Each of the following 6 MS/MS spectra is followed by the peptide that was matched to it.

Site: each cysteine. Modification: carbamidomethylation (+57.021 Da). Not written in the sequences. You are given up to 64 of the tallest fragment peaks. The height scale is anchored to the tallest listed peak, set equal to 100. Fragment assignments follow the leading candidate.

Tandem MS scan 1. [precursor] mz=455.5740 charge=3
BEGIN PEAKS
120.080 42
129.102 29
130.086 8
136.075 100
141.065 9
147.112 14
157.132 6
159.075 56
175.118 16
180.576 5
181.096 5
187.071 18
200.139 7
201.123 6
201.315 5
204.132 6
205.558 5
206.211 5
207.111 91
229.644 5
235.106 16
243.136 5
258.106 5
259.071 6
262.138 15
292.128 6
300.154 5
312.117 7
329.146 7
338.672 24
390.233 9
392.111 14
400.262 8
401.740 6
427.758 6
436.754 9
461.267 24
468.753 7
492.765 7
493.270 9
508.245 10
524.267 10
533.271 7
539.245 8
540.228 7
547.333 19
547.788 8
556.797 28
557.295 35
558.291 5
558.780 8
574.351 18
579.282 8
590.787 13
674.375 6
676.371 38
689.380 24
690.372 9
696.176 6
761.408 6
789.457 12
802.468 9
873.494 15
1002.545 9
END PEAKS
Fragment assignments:
136.075 immonium Y
207.111 a2
557.295 y10-NH3²⁺
129.102 y1-H2O
556.797 y10-H2O²⁺
689.380 y6
461.267 y4
574.351 y5
235.106 b2
873.494 y8
262.138 y2
147.112 y1
390.233 y3
1002.545 y9
802.468 y7
493.270 y9-NH3²⁺
130.086 y1-NH3
329.146 internal-QEA
492.765 y9-H2O²⁺
200.139 internal-AK
292.128 internal-YQ
401.740 y7²⁺
300.154 internal-ALD
258.106 internal-QE
Putative IDs:
- AYQEALDIAKDK (prob. 0.99)
Modified residues: none
Error: +1.3 ppm
Explained intensity: 52%
Protein match: 14-3-3-like protein 1 (par-5, P41932)

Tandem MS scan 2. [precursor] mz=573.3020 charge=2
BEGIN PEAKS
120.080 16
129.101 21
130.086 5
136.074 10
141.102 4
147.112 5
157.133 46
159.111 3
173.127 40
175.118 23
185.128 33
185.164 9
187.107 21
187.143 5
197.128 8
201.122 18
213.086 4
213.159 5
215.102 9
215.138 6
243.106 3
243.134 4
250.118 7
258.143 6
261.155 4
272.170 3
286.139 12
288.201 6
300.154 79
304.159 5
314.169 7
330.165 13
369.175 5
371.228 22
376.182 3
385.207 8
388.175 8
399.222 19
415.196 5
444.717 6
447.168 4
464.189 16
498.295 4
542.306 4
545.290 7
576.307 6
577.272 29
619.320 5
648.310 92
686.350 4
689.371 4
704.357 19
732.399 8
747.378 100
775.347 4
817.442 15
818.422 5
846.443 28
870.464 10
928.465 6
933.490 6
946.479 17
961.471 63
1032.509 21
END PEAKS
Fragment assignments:
747.378 y6
648.310 y5
300.154 b3
961.471 y8
157.133 a2
185.128 b2
577.272 y4
846.443 y7
175.118 y1
371.228 a4
1032.509 y9
187.107 internal-DV-CO
399.222 b4
464.189 y3
286.139 internal-ADV
215.102 internal-DV
385.207 internal-ADVV
314.169 internal-DVV
304.159 y2
498.295 b5
Putative IDs:
- LADVVALCER (prob. 0.99)
Modified residues: only the fixed ones
Error: -1.4 ppm
Explained intensity: 64%
Protein match: phospholipase A2 (ipla-3, G5EGD6)

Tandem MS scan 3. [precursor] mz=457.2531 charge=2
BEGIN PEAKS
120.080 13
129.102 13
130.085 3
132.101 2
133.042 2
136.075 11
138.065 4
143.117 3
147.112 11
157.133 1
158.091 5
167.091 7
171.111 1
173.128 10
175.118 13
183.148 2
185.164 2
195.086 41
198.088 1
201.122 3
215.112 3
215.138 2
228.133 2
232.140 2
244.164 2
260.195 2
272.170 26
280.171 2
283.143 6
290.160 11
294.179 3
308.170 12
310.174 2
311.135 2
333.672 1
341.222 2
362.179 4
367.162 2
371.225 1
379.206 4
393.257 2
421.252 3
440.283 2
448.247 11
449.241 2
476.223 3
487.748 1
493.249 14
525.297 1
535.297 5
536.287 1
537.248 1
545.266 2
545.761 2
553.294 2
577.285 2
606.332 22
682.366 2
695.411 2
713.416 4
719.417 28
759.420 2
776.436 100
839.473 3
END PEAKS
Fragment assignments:
776.436 y7
195.086 b2
719.417 y6
606.332 y5
493.249 y4
120.080 immonium F
175.118 y1
308.170 b3
290.160 b3-H2O
448.247 prec-H2O²⁺
167.091 a2
158.091 y1-NH3
535.297 b5
362.179 y3-NH3
379.206 y3
421.252 b4
476.223 y4-NH3
143.117 internal-GL-CO
215.112 y2-NH3
393.257 a4
682.366 b6
228.133 internal-IN
232.140 y2
171.111 internal-GL
Putative IDs:
- HGLINFGR (prob. 0.99)
Modified residues: none
Error: -1.5 ppm
Explained intensity: 68%
Protein match: Lysine-specific histone demethylase 1 (spr-5, Q9XWP6)

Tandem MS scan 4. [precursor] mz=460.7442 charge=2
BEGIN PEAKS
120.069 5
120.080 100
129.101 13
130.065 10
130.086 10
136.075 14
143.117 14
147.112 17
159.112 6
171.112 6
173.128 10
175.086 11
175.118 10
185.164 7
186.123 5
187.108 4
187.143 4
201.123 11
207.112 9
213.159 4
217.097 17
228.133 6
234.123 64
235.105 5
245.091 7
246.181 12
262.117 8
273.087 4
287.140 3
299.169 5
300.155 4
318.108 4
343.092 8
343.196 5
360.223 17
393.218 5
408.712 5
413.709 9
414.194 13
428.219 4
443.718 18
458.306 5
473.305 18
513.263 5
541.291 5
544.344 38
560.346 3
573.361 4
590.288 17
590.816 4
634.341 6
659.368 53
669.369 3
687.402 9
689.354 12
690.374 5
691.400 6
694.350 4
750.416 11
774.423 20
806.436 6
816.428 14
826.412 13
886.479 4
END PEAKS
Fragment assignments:
120.080 immonium F
234.123 a2
659.368 y6
544.344 y5
473.305 y4
147.112 y1
360.223 y3
129.101 y1-H2O
414.194 internal-DALN
246.181 y2
130.086 y1-NH3
262.117 b2
245.091 b2-NH3
806.436 y7
228.133 internal-LN
299.169 internal-ALN
343.196 y3-NH3
300.155 internal-DAL
Putative IDs:
- NFDALNVK (prob. 0.99)
Modified residues: none
Error: -2.7 ppm
Explained intensity: 52%

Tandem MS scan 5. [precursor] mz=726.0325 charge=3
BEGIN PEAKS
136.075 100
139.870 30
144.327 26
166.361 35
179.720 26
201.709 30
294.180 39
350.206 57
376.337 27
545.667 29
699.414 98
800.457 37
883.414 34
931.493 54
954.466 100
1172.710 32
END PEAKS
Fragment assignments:
954.466 b9
136.075 immonium Y
699.414 y7
350.206 y7²⁺
931.493 y9
800.457 y8
883.414 b8
Putative IDs:
- VAEHEFGLAYQMTPSAVAVR (prob. 0.90)
Modified residues: none
Error: -1.2 ppm
Explained intensity: 64%
Protein match: Membrane-associated protein gex-3 (gex-3, P55163)

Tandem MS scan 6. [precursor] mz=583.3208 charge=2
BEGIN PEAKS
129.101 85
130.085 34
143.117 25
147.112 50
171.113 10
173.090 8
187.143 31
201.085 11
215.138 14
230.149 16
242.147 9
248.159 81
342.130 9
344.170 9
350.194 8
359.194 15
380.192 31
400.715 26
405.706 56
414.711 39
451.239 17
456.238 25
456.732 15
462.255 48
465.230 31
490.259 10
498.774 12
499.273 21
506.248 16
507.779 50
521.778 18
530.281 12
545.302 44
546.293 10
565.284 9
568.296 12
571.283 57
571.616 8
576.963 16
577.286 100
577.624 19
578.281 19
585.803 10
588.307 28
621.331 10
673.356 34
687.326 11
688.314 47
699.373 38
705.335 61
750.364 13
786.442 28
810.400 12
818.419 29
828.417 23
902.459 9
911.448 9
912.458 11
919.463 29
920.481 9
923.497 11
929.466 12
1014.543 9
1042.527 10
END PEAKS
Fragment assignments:
462.255 y8²⁺
545.302 y5
673.356 y6
380.192 b3
786.442 y7
400.715 b7-NH3²⁺
215.138 a2
923.497 y8
621.331 b5
Putative IDs:
- IEHLQPVSSR (prob. 0.90)
Modified residues: none
Error: +1.7 ppm
Explained intensity: 15%
Protein match: Nanos-type domain-containing protein (nos-3, A0A7R9XMZ3)

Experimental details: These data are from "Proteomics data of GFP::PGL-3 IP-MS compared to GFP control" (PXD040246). Species of origin: Caenorhabditis elegans. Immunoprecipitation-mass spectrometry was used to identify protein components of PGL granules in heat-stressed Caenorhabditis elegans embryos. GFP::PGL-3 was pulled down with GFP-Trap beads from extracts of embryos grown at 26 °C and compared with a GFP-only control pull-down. Conditions of this sample: material: embryos; treatment: heat stress (26 °C); extract: GFP-Trap immunoprecipitation. The digesting enzyme was trypsin. Acquired on Orbitrap Exploris 480 with HCD.